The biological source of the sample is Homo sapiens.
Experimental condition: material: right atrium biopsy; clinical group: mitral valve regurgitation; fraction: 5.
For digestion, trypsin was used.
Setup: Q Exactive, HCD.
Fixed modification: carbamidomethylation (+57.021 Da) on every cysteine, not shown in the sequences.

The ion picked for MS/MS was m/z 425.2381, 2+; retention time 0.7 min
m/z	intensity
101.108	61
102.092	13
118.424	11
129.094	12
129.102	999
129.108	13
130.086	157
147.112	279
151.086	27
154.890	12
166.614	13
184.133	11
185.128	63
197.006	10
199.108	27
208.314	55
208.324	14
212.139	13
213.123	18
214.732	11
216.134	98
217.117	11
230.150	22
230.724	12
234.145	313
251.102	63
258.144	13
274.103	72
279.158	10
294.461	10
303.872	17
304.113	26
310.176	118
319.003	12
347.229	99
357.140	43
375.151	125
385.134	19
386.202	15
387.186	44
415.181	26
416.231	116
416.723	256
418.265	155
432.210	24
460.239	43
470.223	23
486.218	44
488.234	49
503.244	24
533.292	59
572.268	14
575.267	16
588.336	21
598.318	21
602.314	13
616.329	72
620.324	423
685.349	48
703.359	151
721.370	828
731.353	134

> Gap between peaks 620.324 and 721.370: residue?
The difference is 101.046, which corresponds to threonine (T), residue mass 101.048.

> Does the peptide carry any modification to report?
No, nothing to report.

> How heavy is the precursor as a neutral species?
The m/z less the proton mass (1.00728), all multiplied by 2, is 848.462 Da.

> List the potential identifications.
KTSDALSK 0.99

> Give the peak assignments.
147.11 y1, 234.15 y2, 347.23 y3, 418.27 y4, 533.29 y5, 620.32 y6, 721.37 y7, 230.15 b2, 432.21 b4, 503.24 b5, 616.33 b6, 703.36 b7, 129.10 y1-H2O, 130.09 y1-NH3, 216.13 y2-H2O, 217.12 y2-NH3, 258.14 y5-H2O^2+, 602.31 y6-H2O, 212.14 b2-H2O, 213.12 b2-NH3, 415.18 b4-NH3, 486.22 b5-NH3, 598.32 b6-H2O, 685.35 b7-H2O, 101.11 a1, 588.34 a6, 416.23 p-H2O^2+, 416.72 p-NH3^2+, 185.13 int AL, 274.10 int SDA, 304.11 int TSD, 375.15 int TSDA, 387.19 int SDAL

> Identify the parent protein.
B-cell receptor-associated protein 29 (BCAP29, Q9UHQ4), residues 193 to 200.

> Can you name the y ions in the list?
y1, y2, y3, y4, y5, y6 and y7.